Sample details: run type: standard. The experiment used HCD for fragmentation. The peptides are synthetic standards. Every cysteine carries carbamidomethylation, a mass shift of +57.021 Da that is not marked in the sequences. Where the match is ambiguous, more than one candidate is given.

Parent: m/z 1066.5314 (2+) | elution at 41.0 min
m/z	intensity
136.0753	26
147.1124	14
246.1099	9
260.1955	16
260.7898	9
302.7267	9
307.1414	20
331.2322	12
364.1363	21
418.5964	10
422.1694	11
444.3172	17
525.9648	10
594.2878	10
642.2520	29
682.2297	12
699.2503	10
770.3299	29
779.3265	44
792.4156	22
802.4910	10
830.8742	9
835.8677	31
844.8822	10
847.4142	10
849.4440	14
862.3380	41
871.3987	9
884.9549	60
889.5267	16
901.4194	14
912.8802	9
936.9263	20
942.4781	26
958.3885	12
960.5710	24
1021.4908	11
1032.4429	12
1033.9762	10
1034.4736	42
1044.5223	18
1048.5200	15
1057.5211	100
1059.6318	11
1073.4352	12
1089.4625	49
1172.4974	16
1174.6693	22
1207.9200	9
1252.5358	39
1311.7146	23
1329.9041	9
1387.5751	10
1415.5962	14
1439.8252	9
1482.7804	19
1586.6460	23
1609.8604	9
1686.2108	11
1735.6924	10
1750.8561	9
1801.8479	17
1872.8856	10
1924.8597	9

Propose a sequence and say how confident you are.
1. TFDANTGNHDVASGSTILALK: confident, 99%

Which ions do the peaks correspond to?
y1	147.1124
y2	260.1955
y3	331.2322
y4	444.3172
b16-H2O++	779.3265
y16++	792.4156
y8	802.4910
b17-H2O++	835.8677
b17++	844.8822
y17++	849.4440
y18++	884.9549
y9	889.5267
b18++	901.4194
b19++	936.9263
y19++	942.4781
b9	958.3885
y10	960.5710
prec-H2O++	1057.5211
y11	1059.6318
b10	1073.4352
b11	1172.4974
y12	1174.6693
y13	1311.7146
b14	1387.5751
y15	1482.7804
b18	1801.8479
b19	1872.8856
Further peaks fit a co-eluting peptide: MSYYGNYYGGLGYGYDCK (2+), giving y2 307.1414, y3 422.1694, y5 642.2520, y7 862.3380, y9 1032.4429, y10 1089.4625, y12 1415.5962, y14 1586.6460